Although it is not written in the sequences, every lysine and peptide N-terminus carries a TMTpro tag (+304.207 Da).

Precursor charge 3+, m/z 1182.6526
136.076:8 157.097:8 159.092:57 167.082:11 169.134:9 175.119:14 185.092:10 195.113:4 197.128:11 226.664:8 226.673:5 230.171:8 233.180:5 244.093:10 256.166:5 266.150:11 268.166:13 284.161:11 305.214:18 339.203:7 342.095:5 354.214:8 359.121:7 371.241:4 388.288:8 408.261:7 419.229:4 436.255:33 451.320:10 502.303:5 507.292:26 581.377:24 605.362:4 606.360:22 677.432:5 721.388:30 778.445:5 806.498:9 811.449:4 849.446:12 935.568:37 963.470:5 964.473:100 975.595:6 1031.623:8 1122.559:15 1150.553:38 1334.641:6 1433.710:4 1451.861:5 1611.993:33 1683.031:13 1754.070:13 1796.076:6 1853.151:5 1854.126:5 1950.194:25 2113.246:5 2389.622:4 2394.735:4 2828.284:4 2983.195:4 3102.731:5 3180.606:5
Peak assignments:
- y1 +R, 175.119
- y3 +PV, 371.241
- y5 +PL, 581.377
- y9, 935.568
- y12 +PFK, 1611.993
- y12²⁺, 806.498
- y13 +A, 1683.031
- y14 +A, 1754.070
- y16 +PV, 1950.194
- y16²⁺, 975.595
- y17 +Y, 2113.246
- b1 +M, 436.255
- b2 +A, 507.292
- b3 +V, 606.360
- b4 +D, 721.388
- b5 +Q, 849.446
- b6 +D, 964.473
- b7 +W, 1150.553
- b9 +PS, 1334.641
- b10 +V, 1433.710
- y3-NH3, 354.214
- a1, 408.261
- a7, 1122.559
- PS-CO internal, 157.097
- PS-H2O internal, 167.082
- PV-CO internal, 169.134
- PS internal, 185.092
- PV internal, 197.128
- DQ internal, 244.093
- PSV-H2O internal, 266.150
- PVA internal, 268.166
- PSV internal, 284.161
- PVAA internal, 339.203
- DQD internal, 359.121
- PFK internal, 677.432
- imm. Y, 136.076
- imm. W, 159.092
- cleaved tag, 305.214
Ranking:
1) MAVDQDWPSVYPVAAPFKPSAVPLPVR, almost certain
Modifications: only the fixed ones | Molecular formula: C154[13C]14H259N35[15N]4O42S | Observed mass: 3544.936 Da | Residues whose order the peaks leave open: P8-S9, P12-V13, P16-K18, P19-V22, P23-L24, P25-V26

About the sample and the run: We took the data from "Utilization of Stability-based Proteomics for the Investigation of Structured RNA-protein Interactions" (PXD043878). The sample analysed here came from Homo sapiens. Sample details: strain: LNCaP; material: nuclear lysate. The protein sample was treated with trypsin for digestion. The fragmentation method was HCD, and the measurements were made on Orbitrap Exploris 480.